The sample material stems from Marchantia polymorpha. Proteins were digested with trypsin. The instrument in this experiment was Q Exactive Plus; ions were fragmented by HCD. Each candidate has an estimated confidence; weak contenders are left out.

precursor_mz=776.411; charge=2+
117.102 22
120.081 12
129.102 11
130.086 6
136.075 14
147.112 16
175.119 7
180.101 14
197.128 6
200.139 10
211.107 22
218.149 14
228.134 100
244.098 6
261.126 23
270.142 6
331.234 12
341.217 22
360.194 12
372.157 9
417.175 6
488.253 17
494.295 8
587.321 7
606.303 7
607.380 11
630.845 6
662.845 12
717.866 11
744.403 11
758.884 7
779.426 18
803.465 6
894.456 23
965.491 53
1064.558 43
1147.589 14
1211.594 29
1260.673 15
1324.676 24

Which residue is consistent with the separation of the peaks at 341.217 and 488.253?
The two peaks differ by 147.036; this matches methionine (M) with oxidation, residue mass 147.035.

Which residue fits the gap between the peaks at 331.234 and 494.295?
Difference 163.061, in line with tyrosine (Y) (residue mass 163.063).

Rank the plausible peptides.
- VQIM(ox)VADGDLYLAK	0.99

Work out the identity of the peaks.
y1-H2O	129.102
y1-NH3	130.086
immonium Y	136.075
y1	147.112
a2	200.139
b2-NH3	211.107
y2	218.149
b2	228.134
IM(ox) internal	261.126
y3	331.234
b3	341.217
IM(ox)V internal	360.194
b4	488.253
y4	494.295
b5	587.321
y11++	606.303
y5	607.380
y12-CH4SO++	630.845
y12++	662.845
y13-H2O++	717.866
precursor-CH4SO++	744.403
y7	779.426
y8	894.456
y9	965.491
y10	1064.558
y11-CH4SO	1147.589
y11	1211.594
y12-CH4SO	1260.673
y12	1324.676

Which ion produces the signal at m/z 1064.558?
Identity of m/z 1064.558: y10 - the last 10 residues (VADGDLYLAK), charge 1+.

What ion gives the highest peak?
You are looking at b2 at m/z 228.134, which corresponds to the first 2 residues (VQ), charge 1+.